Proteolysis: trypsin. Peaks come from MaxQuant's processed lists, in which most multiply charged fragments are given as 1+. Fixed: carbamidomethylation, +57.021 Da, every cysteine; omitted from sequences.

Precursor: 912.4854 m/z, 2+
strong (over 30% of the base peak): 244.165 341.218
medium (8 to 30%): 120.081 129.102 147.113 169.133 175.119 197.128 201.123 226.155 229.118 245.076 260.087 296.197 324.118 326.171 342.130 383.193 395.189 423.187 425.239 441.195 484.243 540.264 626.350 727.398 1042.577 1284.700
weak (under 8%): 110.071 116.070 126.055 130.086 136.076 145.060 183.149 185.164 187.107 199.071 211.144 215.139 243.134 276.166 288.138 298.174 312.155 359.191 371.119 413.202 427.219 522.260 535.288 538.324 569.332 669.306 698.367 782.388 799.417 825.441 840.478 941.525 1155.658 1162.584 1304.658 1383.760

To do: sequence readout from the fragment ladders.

The 2+ precursor ion, m/z 912.4854, has neutral mass 1822.956 Da.

For the y series, read from the C-terminus and start from water plus a proton (19.018):
y1 147.113: +128.095 = K
y2 244.165: +97.052 = P
y3 359.191: +115.026 = D
y5 569.332: +210.141 = perhaps L/I + P (order unknown)
y6 626.350: +57.018 = G
y7 727.398: +101.048 = T
y8 840.478: +113.080 = L/I
y9 941.525: +101.047 = T
y10 1042.577: +101.052 = T
y11 1155.658: +113.081 = L/I
y12 1284.700: +129.042 = E
y13 1383.760: +99.060 = V
End of the y ladder to MH+: 440.20 = a stretch that the mass alone does not identify

b ladder (N-terminus first), start = proton (1.007):
b2 245.076: +244.069 = perhaps D + E, or M(+15.99) + P (order unknown)
b3 342.130: +97.054 = P
b4 441.195: +99.065 = V
b5 540.264: +99.069 = V
b6 669.306: +129.042 = E
b7 782.388: +113.082 = L/I

These steps get as far as [gap 244.069]PVVELTTLTG[gap 210.141]DPK, leaving the gaps open. I and L are not distinguished.

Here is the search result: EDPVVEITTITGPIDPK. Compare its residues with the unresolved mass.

ED accounts for the 244.069 gap (calc. 244.070).
PI accounts for the 210.141 gap (calc. 210.137).
Peptide mass: 1822.956 Da (calculated).

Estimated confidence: 99%
Interpreted peaks: 244.165 -> y_2; 727.398 -> y_7; 425.239 -> internal PVVE; 626.350 -> y_6; 423.187 -> b_4-18; 147.113 -> y_1; 1042.577 -> y_10; 296.197 -> internal PVV; 324.118 -> b_3-18; 326.171 -> internal PID; 383.193 -> internal GPID; 342.130 -> b_3; 245.076 -> b_2; 129.102 -> y_1-18; 1284.700 -> y_12; 226.155 -> y_2-18; 540.264 -> b_5; 441.195 -> b_4; 669.306 -> b_6; 413.202 -> a_4; 569.332 -> y_5; 1383.760 -> y_13; 782.388 -> b_7; 1155.658 -> y_11; 312.155 -> internal DPV; 130.086 -> y_1-17; 522.260 -> b_5-18; 538.324 -> internal PVVEI; 359.191 -> y_3; 840.478 -> y_8; 941.525 -> y_9